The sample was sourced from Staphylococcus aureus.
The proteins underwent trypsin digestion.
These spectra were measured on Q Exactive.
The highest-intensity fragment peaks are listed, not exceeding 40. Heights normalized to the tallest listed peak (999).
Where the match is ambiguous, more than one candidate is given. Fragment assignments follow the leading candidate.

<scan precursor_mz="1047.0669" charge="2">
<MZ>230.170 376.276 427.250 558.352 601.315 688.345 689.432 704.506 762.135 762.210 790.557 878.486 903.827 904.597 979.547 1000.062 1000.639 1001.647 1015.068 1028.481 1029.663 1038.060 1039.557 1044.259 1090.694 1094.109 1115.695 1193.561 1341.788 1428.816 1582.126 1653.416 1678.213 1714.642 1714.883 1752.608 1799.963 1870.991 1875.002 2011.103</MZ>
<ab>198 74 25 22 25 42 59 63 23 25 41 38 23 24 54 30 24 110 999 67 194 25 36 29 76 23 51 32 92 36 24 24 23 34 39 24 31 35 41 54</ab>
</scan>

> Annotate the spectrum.
* 376.276 = y1+
* 790.557 = y3+
* 904.597 = y4+
* 1001.647 = y5+
* 1115.695 = y6+
* 558.352 = y6++
* 1341.788 = y8+
* 1428.816 = y9+
* 427.250 = b2-CH4SO+
* 601.315 = b4-CH4SO+
* 688.345 = b5-CH4SO+
* 1028.481 = b8-CH4SO+
* 1015.068 = precursor-CH4SO++
* 1038.060 = precursor-H2O++
* 230.170 = whole tag

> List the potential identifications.
(tmt)-M(ox)NSSSPENPNGK(tmt)K(tmt)
Confidence in the match: confident

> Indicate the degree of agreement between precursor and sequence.
The expected m/z is 1047.0668, making the error +0.1 ppm.

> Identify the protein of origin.
BCCT family transporter (CNH36_07230, A0AAU8WR25), residues 1 to 13 (other genes whose proteins hold it: 5).

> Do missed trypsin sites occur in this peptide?
1 left uncut: after K12.